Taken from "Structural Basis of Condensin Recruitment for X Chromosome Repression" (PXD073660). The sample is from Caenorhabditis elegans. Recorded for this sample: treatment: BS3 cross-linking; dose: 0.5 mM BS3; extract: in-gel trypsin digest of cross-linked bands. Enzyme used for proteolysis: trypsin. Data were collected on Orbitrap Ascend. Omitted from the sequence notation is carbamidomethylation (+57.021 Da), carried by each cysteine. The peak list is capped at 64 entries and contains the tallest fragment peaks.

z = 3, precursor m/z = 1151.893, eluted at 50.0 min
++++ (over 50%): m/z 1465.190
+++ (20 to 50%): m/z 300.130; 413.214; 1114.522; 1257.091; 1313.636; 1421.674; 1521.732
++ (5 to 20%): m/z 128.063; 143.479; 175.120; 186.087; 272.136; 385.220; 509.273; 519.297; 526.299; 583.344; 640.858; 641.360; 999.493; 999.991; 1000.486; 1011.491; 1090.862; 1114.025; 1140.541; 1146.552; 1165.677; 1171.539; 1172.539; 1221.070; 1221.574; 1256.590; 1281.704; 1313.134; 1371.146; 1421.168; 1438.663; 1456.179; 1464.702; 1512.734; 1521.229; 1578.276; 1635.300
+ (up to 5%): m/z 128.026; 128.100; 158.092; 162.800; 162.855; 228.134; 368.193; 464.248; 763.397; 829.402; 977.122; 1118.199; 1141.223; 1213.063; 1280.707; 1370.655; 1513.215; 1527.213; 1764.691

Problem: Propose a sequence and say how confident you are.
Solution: NANLISTDIAVDNDVNMEEDDKPGPSRPATVR
Confidence: 99%
Runners-up: none found

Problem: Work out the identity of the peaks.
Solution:
  158.092 a2
  175.120 y1
  186.087 b2
  272.136 a3
  300.130 b3
  385.220 y7-NH3²⁺
  413.214 b4
  509.273 b5-NH3
  519.297 y10²⁺
  526.299 b5
  583.344 y11²⁺
  640.858 y12²⁺
  641.360 y12²⁺ iso1
  829.402 b8
  999.493 y18²⁺
  999.991 y18²⁺ iso1
  1000.486 y18²⁺ iso2
  1114.025 y20²⁺
  1165.677 y11
  1171.539 y21²⁺
  1221.070 y22²⁺
  1221.574 y22²⁺ iso1
  1256.590 y23²⁺
  1280.707 y12
  1281.704 y12 iso1
  1313.134 y24²⁺
  1370.655 y25²⁺
  1421.168 y26²⁺
  1421.674 y26²⁺ iso1
  1456.179 b27²⁺
  1521.229 y28²⁺

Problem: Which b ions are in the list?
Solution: b2, b3, b4, b5, b8 and b27.

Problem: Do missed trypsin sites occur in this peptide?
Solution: Missed sites: 0.